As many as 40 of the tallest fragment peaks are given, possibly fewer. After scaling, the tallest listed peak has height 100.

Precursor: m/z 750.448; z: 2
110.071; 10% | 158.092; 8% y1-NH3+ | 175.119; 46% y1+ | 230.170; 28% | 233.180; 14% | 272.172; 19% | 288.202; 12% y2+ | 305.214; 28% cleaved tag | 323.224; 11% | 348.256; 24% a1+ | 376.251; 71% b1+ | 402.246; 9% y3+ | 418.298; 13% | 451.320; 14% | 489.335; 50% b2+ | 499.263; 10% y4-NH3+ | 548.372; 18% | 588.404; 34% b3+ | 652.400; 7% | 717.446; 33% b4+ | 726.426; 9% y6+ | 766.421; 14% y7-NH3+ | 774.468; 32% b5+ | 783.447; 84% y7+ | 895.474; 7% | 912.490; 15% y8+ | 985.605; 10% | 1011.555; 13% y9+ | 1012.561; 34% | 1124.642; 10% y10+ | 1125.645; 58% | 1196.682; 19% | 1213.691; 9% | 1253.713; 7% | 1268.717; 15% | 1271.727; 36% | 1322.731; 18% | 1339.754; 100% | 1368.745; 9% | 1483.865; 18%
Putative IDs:
1. (tmtpro)-ALVEGPLNNLR (confidence 0.99)
Modified residues: a TMTpro tag on the N-terminus | Monoisotopic mass: 1498.8792 Da | Bonds covered: 8 of 10 | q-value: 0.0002 | Observed mass: 1498.881 Da | Order taken from the database: P6-N8

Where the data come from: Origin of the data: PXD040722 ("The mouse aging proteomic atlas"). The biological source of the sample is Mus musculus. Conditions of this sample: strain: C57BL/6J; genotype: wild type; mixed in run: ages 6, 15, 24 and 30 months. Digestion was done with trypsin. Measured on Orbitrap Fusion Lumos.